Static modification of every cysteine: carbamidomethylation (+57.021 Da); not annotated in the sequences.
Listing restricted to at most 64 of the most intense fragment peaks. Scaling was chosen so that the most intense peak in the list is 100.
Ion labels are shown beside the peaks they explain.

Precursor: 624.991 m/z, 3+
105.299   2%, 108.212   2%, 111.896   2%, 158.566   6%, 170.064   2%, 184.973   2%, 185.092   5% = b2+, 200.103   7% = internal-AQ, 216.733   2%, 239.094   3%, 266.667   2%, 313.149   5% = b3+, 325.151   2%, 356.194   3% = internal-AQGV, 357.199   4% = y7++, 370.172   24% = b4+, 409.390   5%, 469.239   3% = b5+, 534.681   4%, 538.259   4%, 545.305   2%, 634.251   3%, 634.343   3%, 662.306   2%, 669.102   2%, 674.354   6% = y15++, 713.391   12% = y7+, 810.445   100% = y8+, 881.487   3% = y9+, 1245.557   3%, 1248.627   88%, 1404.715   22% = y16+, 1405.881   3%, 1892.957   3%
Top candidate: [Acetyl]-AAQGVGPGPGSAAPPGLEAAR
Assignment confidence: 90%
Alternatives: none close
Modifications: acetylation on the N-terminus | Formula: C80H129N25O27 | Theoretical neutral mass: 1871.9490 Da | Bonds covered: 8 of 20

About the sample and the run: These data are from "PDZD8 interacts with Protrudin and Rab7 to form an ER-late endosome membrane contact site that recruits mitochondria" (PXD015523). Species: Homo sapiens. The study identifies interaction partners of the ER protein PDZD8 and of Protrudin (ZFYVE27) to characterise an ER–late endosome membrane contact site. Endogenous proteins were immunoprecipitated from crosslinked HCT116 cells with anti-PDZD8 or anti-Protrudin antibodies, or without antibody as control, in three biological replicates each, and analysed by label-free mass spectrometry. Proteins were cut into peptides with trypsin. MS used: Q Exactive Plus. Fragments with a clear isotope pattern were recalculated as singly charged ions.